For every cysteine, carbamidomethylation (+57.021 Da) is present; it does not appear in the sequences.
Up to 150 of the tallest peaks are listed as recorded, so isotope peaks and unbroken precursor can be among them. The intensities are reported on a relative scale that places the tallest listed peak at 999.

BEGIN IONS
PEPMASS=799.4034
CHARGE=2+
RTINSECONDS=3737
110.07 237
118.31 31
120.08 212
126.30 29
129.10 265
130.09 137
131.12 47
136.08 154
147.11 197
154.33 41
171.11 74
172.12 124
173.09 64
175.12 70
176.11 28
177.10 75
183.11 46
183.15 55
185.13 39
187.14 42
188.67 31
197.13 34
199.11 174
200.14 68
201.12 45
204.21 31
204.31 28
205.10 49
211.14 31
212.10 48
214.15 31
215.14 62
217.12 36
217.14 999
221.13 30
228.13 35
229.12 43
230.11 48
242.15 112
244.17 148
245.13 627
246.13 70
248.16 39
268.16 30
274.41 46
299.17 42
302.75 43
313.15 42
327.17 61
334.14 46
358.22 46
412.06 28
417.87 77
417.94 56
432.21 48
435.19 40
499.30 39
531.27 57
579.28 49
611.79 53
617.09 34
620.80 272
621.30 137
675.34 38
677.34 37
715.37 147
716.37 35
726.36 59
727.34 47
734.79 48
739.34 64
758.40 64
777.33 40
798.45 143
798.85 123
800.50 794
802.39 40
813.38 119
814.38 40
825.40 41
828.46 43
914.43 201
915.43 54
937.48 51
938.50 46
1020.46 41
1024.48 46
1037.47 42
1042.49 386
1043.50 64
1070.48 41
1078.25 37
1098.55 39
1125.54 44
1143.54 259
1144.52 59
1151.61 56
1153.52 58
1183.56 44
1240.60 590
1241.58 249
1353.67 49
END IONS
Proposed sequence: MILPTGATSFTEAMK (0.99)
PTMs: none | Calculated monoisotopic mass: 1596.7892 Da | Matched intensity: 53% | From protein: Enolase (Eno, P15007) | Protein positions: 236-250 | Organism: Drosophila melanogaster | Termini: one end was not made by the enzyme
Peak identities: 120.08 [imm. F] | 129.10 [y1-H2O] | 130.09 [y1-NH3] | 147.11 [y1] | 171.11 [internal PT-CO] | 173.09 [internal AT] | 183.15 [internal LP-CO] | 199.11 [internal PT] | 211.14 [internal LP] | 212.10 [internal TGA-H2O] | 217.14 [a2] | 230.11 [internal TGA] | 245.13 [b2] | 327.17 [internal PTGA] | 358.22 [b3] | 579.28 [y5] | 611.79 [y12-H2O^2+] | 620.80 [y12^2+] | 621.30 [y12^2+ M+1] | 677.34 [y13^2+] | 726.36 [y6] | 813.38 [y7] | 814.38 [y7 M+1] | 914.43 [y8] | 915.43 [y8 M+1] | 1024.48 [y10-H2O] | 1042.49 [y10] | 1043.50 [y10 M+1] | 1125.54 [y11-H2O] | 1143.54 [y11] | 1240.60 [y12] | 1353.67 [y13]

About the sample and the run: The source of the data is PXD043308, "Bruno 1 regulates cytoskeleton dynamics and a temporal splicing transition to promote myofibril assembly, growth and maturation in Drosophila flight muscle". Source organism: Drosophila melanogaster. Protease used: trypsin. MS instrument: Q Exactive HF | fragmentation: HCD.